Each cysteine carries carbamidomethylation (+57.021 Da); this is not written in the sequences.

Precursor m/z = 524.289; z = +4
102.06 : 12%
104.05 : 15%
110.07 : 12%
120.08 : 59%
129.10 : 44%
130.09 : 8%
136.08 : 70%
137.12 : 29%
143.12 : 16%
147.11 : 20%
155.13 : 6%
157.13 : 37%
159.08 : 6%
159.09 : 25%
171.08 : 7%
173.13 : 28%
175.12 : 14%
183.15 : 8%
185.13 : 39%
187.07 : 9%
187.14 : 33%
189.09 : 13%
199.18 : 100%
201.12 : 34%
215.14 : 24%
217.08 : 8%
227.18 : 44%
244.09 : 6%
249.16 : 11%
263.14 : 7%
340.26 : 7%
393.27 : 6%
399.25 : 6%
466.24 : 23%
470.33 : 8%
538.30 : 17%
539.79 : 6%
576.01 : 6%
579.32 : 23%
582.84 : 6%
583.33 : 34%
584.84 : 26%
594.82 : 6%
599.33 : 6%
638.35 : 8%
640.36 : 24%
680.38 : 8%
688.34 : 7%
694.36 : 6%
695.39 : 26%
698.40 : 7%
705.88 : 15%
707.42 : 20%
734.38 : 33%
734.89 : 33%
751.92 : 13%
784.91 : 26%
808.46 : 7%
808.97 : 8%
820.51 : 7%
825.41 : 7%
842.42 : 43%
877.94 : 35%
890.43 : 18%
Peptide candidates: {"ILIAN[Deamidated]TGMDTDKIKIFGSR": 0.99}
PTMs: deamidation on N5
Chemical formula: C92H156N24O29S
Theoretical neutral mass: 2093.1191 Da
Explained intensity: 42%
Neutral mass: 2093.127 Da
Identified fragments: 104.05 = imm M, 120.08 = imm F, 175.12 = y1, 199.18 = a2, 227.18 = b2, 340.26 = b3, 466.24 = y4, 579.32 = y5, 582.84 = y10 2+, 640.36 = y11 2+, 694.36 = b13 2+, 705.88 = y12 2+, 707.42 = y6, 734.38 = y13 2+, 734.89 = y13 2+ M+1, 784.91 = y14 2+, 820.51 = y7, 842.42 = y15 2+, 877.94 = y16 2+

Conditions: The biological material was derived from Homo sapiens. Conditions of this sample: material: prostate tissue, FFPE radical prostatectomy; extract: whole cell protein extract, FASP digest; method: super-SILAC spike-in, SAX fractionation, Q Exactive. Proteins were cut into peptides with trypsin. Fragmentation type: HCD.